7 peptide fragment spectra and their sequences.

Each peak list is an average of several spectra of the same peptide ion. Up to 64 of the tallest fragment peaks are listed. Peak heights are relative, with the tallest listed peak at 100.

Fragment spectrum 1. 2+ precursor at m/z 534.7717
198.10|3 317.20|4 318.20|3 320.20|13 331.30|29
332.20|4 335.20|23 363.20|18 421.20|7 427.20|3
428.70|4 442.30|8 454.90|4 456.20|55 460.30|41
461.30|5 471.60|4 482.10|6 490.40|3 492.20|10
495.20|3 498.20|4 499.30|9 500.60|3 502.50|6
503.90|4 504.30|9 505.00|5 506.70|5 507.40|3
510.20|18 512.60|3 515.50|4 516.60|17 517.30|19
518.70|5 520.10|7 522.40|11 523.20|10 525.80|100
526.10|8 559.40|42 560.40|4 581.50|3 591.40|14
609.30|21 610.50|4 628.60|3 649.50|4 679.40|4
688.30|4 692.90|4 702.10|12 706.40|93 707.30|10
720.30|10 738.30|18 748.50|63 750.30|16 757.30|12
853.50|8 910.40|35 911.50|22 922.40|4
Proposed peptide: ASGFFVEPSK [near certain, 99%]
Residues whose order the peaks leave open: P8-S9
Peak annotations: {"b_3-H2O": 198.10, "y_3": 331.30, "a_4": 335.20, "b_4": 363.20, "y_4-H2O": 442.30, "y_8++": 456.20, "y_4": 460.30, "y_4 13C": 461.30, "b_5-H2O": 492.20, "y_9++": 499.30, "b_5": 510.20, "p-H2O++": 525.80, "y_5": 559.40, "y_5 13C": 560.40, "b_6-H2O": 591.40, "b_6": 609.30, "y_6-H2O": 688.30, "y_6": 706.40, "y_6 13C": 707.30, "b_7-H2O": 720.30, "b_7": 738.30, "y_7": 853.50, "y_8": 910.40, "y_8 13C": 911.50, "b_9": 922.40}

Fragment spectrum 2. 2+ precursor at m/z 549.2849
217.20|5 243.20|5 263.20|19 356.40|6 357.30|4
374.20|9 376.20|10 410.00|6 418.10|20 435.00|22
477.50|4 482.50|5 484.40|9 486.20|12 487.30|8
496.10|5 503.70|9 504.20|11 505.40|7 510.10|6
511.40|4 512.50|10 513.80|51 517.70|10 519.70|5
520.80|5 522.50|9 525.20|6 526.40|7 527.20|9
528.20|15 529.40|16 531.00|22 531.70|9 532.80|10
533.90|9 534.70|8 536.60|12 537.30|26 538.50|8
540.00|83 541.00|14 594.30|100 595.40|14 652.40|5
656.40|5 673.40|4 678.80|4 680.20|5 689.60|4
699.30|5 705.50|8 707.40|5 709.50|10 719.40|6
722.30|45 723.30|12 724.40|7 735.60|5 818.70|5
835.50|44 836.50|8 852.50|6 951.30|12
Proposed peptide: FDLQGYQVK [near certain, 99%]
Residues whose order the peaks leave open: F1-D2
Peak annotations: {"b_2": 263.20, "y_3": 374.20, "b_3": 376.20, "b_4-H2O": 486.20, "b_4": 504.20, "y_4": 537.30, "p-H2O++": 540.00, "y_5": 594.30, "y_5 13C": 595.40, "b_6-NH3": 707.40, "y_6": 722.30, "y_6 13C": 723.30, "y_7": 835.50, "y_7 13C": 836.50, "b_7": 852.50, "b_8": 951.30}

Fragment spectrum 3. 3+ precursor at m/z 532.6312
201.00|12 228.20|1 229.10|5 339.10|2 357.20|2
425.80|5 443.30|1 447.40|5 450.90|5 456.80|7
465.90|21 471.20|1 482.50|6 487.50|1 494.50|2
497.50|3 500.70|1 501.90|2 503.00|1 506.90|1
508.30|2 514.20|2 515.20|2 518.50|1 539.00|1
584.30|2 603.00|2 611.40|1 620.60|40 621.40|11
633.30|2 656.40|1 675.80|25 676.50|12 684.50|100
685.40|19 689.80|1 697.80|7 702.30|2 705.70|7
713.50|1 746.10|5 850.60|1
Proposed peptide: DIQYLLHEPIVQK [near certain, 98%]
Residues whose order the peaks leave open: D1-I2, Y4-L5, H7-K13
Peak annotations: {"a_2": 201.00, "b_2": 229.10, "y_7++": 425.80, "y_11+++": 456.80, "y_8++": 482.50, "y_10++": 620.60, "y_11-H2O++ or y_11-NH3++": 675.80, "y_11++": 684.50}

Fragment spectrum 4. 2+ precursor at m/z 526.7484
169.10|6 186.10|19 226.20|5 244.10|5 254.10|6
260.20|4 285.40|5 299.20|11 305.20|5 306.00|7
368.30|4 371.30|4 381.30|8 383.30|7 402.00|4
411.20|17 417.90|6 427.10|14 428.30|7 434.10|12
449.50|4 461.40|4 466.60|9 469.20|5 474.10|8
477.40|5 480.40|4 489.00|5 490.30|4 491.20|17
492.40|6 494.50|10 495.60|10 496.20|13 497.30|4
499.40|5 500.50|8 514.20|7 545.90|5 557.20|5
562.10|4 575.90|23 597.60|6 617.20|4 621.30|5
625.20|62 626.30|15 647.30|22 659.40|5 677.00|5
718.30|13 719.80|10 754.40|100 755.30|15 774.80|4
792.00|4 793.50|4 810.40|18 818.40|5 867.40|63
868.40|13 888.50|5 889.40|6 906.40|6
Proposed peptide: ANIEEDYAK [near certain, 99%]
Residues whose order the peaks leave open: Y7-A8
Peak annotations: {"b_2-NH3": 169.10, "b_2": 186.10, "b_3": 299.20, "y_3": 381.30, "b_4-NH3": 411.20, "y_7++": 434.10, "y_8++": 491.20, "y_4": 496.20, "y_4 13C": 497.30, "b_5": 557.20, "y_5": 625.20, "y_5 13C": 626.30, "y_6": 754.40, "y_6 13C": 755.30, "b_7-NH3": 818.40, "y_7": 867.40, "y_7 13C": 868.40, "b_8-H2O": 888.50, "b_8-NH3": 889.40, "b_8": 906.40}

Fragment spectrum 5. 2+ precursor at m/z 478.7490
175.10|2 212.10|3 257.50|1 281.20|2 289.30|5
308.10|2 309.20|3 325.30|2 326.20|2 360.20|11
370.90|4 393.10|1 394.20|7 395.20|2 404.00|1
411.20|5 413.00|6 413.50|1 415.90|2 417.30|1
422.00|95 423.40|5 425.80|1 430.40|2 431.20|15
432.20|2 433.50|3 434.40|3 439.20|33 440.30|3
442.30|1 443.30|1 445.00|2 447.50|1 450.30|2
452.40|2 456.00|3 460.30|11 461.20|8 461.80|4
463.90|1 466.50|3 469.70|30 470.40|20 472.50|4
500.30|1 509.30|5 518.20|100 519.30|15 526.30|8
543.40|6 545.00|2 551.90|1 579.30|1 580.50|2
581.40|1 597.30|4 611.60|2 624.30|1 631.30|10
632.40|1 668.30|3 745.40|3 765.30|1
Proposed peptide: GGPNISAANR [near certain, 99%]
Residues whose order the peaks leave open: N9-R10
Peak annotations: {"b_3": 212.10, "b_4-NH3": 309.20, "b_4": 326.20, "y_3": 360.20, "a_5": 411.20, "y_8++": 422.00, "y_4": 431.20, "y_4 13C": 432.20, "b_5": 439.20, "b_5 13C": 440.30, "y_9++": 450.30, "p-H2O++": 469.70, "b_6-NH3": 509.30, "y_5": 518.20, "y_5 13C": 519.30, "b_6": 526.30, "b_7": 597.30, "y_6": 631.30, "y_6 13C": 632.40, "b_8": 668.30, "y_7": 745.40}

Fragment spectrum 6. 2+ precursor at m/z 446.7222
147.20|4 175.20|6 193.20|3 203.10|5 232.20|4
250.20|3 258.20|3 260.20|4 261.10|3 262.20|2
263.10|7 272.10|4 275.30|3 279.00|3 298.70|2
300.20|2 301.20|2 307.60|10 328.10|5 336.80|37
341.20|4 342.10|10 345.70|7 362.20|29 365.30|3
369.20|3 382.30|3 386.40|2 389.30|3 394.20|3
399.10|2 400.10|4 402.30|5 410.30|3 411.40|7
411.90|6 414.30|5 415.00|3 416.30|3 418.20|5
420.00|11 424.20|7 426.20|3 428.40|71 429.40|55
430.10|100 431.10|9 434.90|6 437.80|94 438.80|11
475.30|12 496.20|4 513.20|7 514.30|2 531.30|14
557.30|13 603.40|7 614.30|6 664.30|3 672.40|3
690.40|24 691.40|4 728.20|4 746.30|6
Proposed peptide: DSSQISQK [near certain, 99%]
Residues whose order the peaks leave open: D1-S2
Peak annotations: {"y_1": 147.20, "b_2": 203.10, "y_2-NH3": 258.20, "b_3-H2O": 272.10, "y_2": 275.30, "y_6-H2O++": 336.80, "y_3": 362.20, "b_4-H2O": 400.10, "b_4": 418.20, "p-H2O++": 437.80, "y_4": 475.30, "b_5-H2O": 513.20, "b_5": 531.30, "y_5": 603.40, "y_6-H2O": 672.40, "y_6": 690.40, "y_6 13C": 691.40, "b_7": 746.30}

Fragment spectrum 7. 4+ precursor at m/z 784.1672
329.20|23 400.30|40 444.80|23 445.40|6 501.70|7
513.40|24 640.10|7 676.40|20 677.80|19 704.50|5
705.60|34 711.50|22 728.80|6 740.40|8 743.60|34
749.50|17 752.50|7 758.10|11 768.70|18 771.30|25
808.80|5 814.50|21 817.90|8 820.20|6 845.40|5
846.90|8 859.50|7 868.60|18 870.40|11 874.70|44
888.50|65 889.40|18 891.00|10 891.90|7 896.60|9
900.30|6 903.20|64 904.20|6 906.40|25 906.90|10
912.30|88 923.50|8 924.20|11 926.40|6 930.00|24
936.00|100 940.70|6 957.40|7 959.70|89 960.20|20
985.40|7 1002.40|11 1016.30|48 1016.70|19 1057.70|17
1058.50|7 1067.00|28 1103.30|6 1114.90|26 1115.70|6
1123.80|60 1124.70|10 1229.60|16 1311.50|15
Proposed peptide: AFIDHPIQVTDHFLGLILTNPDYIAPGR [very likely, 90%]
Residues whose order the peaks leave open: A1-D4, H5-L14, G15-L16, P21-D22, P26-R28
Peak annotations: {"y_3": 329.20, "y_4": 400.30, "y_8++": 444.80, "y_9++": 501.70, "y_5": 513.40, "y_6": 676.40, "b_18+++": 677.80, "b_19+++": 711.50, "b_20+++": 749.50, "b_14++": 817.90, "y_8-H2O": 870.40, "b_23+++": 874.70, "y_8": 888.50, "y_8 13C": 889.40, "y_24+++": 896.60, "b_16++": 903.20, "b_24+++": 912.30, "b_25+++": 936.00, "b_17++": 959.70, "y_9": 1002.40, "b_18++": 1016.30, "b_19++": 1067.00, "b_20++": 1123.80, "b_22++": 1229.60, "b_23++": 1311.50}

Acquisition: Taxonomy: Schizosaccharomyces pombe. Ion dissociation was performed by CID. Fragments were measured at unit resolution, so match them within 0.5 m/z.